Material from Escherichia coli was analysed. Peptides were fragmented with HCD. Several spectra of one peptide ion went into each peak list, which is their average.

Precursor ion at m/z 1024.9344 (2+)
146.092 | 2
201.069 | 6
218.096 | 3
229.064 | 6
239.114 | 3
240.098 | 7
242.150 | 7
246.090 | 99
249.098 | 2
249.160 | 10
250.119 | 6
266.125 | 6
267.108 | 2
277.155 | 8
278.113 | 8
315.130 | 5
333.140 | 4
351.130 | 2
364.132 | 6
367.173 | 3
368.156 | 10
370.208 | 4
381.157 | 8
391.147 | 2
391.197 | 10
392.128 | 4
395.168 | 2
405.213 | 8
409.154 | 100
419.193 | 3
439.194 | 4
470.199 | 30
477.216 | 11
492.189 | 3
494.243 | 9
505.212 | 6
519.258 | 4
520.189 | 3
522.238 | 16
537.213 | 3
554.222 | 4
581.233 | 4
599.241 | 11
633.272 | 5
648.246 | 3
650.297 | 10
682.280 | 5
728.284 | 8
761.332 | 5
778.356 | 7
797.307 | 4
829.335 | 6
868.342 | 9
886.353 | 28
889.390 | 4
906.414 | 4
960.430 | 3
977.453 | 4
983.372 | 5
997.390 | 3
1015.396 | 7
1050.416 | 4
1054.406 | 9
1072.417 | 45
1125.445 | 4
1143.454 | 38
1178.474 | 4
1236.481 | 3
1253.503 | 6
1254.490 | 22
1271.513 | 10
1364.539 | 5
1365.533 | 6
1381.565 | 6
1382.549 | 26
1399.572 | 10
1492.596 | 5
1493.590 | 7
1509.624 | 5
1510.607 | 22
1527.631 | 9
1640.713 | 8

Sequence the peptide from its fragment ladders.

The precursor's neutral mass is 2047.854 Da, given m/z 1024.9344 and charge 2+.

Series: y; read from: C-terminus; start: water plus a proton (19.018):
y? 333.140: +314.122 = possibly Q + W (order not shown)
y? 470.199: +137.059 = H
y? 599.241: +129.042 = E
y? 728.284: +129.043 = E
y? 829.335: +101.051 = T
y? 886.353: +57.018 = G
y? 1015.396: +129.043 = E
y? 1072.417: +57.021 = G
y? 1143.454: +71.037 = A
y? 1271.513: +128.059 = Q
y? 1399.572: +128.059 = Q
y? 1527.631: +128.059 = Q
y? 1640.713: +113.082 = L/I
Remaining mass between the last y ion and MH+: 408.15 = unidentified residues

We read the b series from the N-terminus, starting from a proton (1.007):
b2 246.090: +245.083 = possibly M + N (order not shown)
b3 409.154: +163.064 = Y
b4 522.238: +113.084 = L/I
b5 650.297: +128.059 = Q
b6 778.356: +128.059 = Q
b7 906.414: +128.058 = Q
b8 977.453: +71.039 = A

Putting the steps together: {245.083}YLQQQAGEGTEEH{314.122}. This is not a full sequence. Any L could be I.

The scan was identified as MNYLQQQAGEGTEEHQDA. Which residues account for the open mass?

245.083 = MN (calculated 245.083)
314.122 = QDA (calculated 314.123)
Its calculated mass is 2047.854 Da, and the precursor gives 2047.854.

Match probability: 99%
Identified fragments:
- a2, 218.096
- b2-NH3, 229.064
- int EH-CO, 239.114
- int LQ, 242.150
- b2, 246.090
- int EH-H2O, 249.098
- int YL-CO, 249.160
- int NY-CO, 250.119
- int HQ, 266.125
- int EH, 267.108
- int YL, 277.155
- int NY, 278.113
- y3-H2O, 315.130
- y3, 333.140
- int LQQ, 370.208
- a3, 381.157
- b3-H2O, 391.147
- int NYL, 391.197
- b3-NH3, 392.128
- int EHQ, 395.168
- int YLQ, 405.213
- b3, 409.154
- y4, 470.199
- a4, 494.243
- b4-NH3, 505.212
- int NYLQ, 519.258
- b4, 522.238
- y5-H2O, 581.233
- y5, 599.241
- b5-NH3, 633.272
- b5, 650.297
- y6, 728.284
- b6-NH3, 761.332
- b6, 778.356
- y7, 829.335
- y8-H2O, 868.342
- y8, 886.353
- b7-NH3, 889.390
- b7, 906.414
- b8-NH3, 960.430
- b8, 977.453
- y9-H2O, 997.390
- y9, 1015.396
- y10-H2O, 1054.406
- y10, 1072.417
- y11-H2O, 1125.445
- y11, 1143.454
- y12-H2O, 1253.503
- y12-NH3, 1254.490
- y12, 1271.513
- y13-H2O, 1381.565
- y13-NH3, 1382.549
- y13, 1399.572
- y14-H2O, 1509.624
- y14-NH3, 1510.607
- y14, 1527.631
- y15, 1640.713